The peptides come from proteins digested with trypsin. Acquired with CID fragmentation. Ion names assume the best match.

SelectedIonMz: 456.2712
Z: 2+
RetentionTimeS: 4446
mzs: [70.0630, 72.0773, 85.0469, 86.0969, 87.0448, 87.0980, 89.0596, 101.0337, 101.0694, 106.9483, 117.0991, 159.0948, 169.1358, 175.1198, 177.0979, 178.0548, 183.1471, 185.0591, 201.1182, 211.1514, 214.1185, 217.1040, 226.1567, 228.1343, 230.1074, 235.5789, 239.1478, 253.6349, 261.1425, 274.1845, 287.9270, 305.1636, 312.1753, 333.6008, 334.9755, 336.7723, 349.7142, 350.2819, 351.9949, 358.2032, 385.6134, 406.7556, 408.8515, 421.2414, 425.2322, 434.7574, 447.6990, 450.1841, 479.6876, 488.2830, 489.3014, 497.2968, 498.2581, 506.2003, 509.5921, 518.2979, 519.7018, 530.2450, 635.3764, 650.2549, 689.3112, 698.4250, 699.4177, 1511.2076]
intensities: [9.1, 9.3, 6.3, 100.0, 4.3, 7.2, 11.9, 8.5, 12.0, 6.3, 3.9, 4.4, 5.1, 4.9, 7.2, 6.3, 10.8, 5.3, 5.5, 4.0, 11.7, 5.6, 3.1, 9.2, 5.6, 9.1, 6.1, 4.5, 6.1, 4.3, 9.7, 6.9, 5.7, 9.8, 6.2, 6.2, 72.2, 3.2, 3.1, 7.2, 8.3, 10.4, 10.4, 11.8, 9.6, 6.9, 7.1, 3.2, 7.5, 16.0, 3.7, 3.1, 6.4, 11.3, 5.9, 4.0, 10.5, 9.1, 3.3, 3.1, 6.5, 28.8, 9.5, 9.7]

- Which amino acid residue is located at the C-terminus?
  R, arginine.

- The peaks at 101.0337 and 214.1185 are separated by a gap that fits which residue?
  For a gap of 113.0848, the match is leucine or isoleucine (L/I), with residue mass 113.0841.

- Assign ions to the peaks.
  175.1198 = y1 +R, 274.1845 = y2 +V, 488.2830 = y4 +VD, 698.4250 = y6 +PL, 349.7142 = y6++, 101.0337 = b1 +(carb)-G, 214.1185 = b2 +L, 70.0630 = imm. P, 86.0969 = imm. L/I

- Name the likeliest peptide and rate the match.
  - (carb)-GLPLVDVR: probable, 85%